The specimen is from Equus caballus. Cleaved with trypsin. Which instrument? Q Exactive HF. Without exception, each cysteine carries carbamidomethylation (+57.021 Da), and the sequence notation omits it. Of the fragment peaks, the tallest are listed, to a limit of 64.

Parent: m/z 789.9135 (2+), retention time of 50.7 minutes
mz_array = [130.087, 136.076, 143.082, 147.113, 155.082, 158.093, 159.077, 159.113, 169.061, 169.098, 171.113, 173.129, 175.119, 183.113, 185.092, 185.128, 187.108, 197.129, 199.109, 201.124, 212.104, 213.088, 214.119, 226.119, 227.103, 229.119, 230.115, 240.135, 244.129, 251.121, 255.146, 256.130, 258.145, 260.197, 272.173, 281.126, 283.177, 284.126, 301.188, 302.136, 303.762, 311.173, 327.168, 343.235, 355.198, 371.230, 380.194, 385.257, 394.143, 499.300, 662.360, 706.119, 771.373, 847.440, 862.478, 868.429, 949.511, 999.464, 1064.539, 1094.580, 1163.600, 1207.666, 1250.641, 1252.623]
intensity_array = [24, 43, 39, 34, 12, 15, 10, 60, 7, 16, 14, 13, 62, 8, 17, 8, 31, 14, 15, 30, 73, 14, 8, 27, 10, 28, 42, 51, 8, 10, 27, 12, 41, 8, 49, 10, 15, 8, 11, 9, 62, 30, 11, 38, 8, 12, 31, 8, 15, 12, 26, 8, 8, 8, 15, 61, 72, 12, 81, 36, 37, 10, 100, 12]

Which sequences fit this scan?
AASVSVDSSLYNLPR
Match probability: 99%

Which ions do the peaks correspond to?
{"y1": 175.119, "y2": 272.173, "y3": 385.257, "y4": 499.300, "y5": 662.360, "y7": 862.478, "y8": 949.511, "y9": 1064.539, "y10": 1163.600, "y11": 1250.641, "b2": 143.082, "b3": 230.115, "y1-NH3": 158.093, "y2-NH3": 255.146, "b3-H2O": 212.104, "b4-H2O": 311.173, "internal-AS": 159.077, "internal-SV-CO": 159.113, "internal-SV-H2O": 169.098, "internal-SL-CO": 173.129, "internal-SL-H2O": 183.113, "internal-SV": 187.108, "internal-SL": 201.124, "internal-ASV-H2O": 240.135, "internal-ASV": 258.145, "internal-SVD-H2O": 284.126, "internal-SVD": 302.136, "imm. Y": 136.076}